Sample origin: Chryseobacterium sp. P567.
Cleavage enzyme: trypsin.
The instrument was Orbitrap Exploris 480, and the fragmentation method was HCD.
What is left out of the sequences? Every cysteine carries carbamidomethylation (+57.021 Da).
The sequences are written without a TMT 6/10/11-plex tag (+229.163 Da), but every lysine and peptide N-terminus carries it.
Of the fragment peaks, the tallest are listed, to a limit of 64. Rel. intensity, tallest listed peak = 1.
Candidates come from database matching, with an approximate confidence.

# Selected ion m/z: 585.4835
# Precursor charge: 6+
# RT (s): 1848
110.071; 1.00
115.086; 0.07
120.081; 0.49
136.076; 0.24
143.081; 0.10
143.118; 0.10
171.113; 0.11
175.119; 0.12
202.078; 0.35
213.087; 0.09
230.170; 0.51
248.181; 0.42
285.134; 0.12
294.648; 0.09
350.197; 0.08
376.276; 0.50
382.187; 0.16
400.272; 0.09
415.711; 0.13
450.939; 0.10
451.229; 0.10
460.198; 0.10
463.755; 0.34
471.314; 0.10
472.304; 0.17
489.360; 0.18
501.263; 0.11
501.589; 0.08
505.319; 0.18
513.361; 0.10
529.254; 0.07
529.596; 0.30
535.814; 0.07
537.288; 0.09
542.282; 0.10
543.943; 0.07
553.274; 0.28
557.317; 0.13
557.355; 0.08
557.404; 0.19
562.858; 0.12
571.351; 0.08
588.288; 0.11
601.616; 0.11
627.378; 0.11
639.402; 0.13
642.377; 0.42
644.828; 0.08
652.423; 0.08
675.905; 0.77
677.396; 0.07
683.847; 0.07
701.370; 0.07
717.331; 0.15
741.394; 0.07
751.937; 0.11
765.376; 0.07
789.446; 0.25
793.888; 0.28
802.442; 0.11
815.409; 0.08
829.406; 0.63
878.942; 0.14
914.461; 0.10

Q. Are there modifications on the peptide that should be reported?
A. The answer is no.

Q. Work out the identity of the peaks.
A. y1 +K 376.276, y2 +L 489.360, y3 +Y 652.423, y5^2 +KD 562.858, y6^2 +E 627.378, y7^2 +P 675.905, y7^3 450.939, b2 +GL 400.272, b3 +I 513.361, b10^2 683.847, b11^2 +Y 765.376, b12^2 +G 793.888, b12^3 529.596, b13^2 +A 829.406, b13^3 553.274, b14^2 +V 878.942, b15^2 +A 914.461, int(AA-28) 115.086, int(AA) 143.081, int(AV-28) 143.118, int(AV) 171.113, Imm-H 110.071, Imm-F 120.081, Imm-Y 136.076, cleaved tag 230.170

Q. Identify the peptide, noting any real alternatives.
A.
- GLIFTNHHCGYGAVAAASTPEKDYLK	99%

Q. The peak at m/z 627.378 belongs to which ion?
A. The ion at m/z 627.378 is y6^2, corresponding to the last 6 residues (EKDYLK), charge 2+.